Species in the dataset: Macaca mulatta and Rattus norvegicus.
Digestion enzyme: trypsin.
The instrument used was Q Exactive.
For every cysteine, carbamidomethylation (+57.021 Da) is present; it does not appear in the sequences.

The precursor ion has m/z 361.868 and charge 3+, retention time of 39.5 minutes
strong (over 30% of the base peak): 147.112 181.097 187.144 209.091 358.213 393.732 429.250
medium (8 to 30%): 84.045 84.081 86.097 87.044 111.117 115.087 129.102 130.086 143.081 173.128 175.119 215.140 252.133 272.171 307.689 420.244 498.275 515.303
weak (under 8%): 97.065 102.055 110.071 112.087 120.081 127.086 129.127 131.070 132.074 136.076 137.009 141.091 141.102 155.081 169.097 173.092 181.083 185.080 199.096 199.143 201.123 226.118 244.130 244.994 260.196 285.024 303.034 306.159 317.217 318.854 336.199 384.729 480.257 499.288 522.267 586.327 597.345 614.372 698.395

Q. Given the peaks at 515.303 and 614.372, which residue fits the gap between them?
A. It works out to 99.069, which fits valine (V) (residue mass 99.068).

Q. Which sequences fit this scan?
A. EPAATVSRPR
Chance of being right: 99%
Close rivals: n/a

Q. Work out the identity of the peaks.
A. 175.119 = y1, 272.171 = y2, 515.303 = y4, 614.372 = y5, 307.689 = y5^2, 358.213 = y6^2, 393.732 = y7^2, 429.250 = y8^2, 318.854 = y9^3, 498.275 = y4-NH3, 597.345 = y5-NH3, 698.395 = y6-NH3, 384.729 = y7-H2O^2, 420.244 = y8-H2O^2, 209.091 = b2-H2O, 102.055 = a1, 226.118 = int AAT-H2O, 244.130 = int AAT, 84.045 = imm E-H2O, 112.087 = imm R-NH3